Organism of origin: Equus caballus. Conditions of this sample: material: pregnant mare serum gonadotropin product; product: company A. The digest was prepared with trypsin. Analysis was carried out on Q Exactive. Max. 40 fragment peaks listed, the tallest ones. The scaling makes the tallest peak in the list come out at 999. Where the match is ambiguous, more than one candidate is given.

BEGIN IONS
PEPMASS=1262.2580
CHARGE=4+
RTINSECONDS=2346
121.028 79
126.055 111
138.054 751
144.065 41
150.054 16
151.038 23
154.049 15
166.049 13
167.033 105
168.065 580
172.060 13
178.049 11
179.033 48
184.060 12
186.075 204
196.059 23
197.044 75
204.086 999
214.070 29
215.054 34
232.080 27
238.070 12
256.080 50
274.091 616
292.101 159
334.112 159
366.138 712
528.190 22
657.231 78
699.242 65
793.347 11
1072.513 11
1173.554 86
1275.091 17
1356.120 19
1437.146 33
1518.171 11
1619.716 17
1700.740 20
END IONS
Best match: unidentified